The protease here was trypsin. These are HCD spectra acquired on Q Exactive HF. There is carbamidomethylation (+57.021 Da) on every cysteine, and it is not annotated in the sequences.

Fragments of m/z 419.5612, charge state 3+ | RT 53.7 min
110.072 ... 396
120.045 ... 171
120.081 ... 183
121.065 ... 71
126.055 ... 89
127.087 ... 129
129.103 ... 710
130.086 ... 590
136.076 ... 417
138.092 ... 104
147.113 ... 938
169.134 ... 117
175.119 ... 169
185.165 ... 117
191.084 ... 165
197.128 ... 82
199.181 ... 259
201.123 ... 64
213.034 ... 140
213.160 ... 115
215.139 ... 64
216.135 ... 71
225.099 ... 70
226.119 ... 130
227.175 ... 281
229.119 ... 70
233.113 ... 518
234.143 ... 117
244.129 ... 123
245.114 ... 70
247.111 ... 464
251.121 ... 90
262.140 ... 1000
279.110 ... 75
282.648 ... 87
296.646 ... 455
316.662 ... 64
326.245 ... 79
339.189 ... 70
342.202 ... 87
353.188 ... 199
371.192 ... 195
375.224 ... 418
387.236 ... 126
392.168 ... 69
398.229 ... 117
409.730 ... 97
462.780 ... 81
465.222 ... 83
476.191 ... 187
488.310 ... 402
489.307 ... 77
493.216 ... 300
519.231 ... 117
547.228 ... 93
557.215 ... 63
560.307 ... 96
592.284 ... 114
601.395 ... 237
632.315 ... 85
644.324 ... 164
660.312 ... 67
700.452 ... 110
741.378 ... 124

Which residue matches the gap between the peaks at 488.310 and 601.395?
The difference is 113.085, which corresponds to leucine or isoleucine (L/I), residue mass 113.084.

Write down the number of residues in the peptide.
Residues: 11.

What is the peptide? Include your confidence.
M[+15.9949]ANSHVILIDK
Conf.: very high
Other contenders: none

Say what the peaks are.
imm H (110.072), y1-H2O (129.103), y1-NH3 (130.086), y1 (147.113), a2 (191.084), y2-H2O (244.129), y2-NH3 (245.114), y2 (262.140), b5++ (279.110), VIL internal (326.245), LID internal (342.202), y3 (375.224), prec-CH4SO+++ (398.229), y8++ (462.780), y4 (488.310), b5-CH4SO (493.216), b5 (557.215), b6-CH4SO (592.284), y5 (601.395)

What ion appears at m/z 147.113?
m/z 147.113 is identified as y1, representing the last residue (K), charge 1+.

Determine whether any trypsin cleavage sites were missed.
Missed cleavages: none.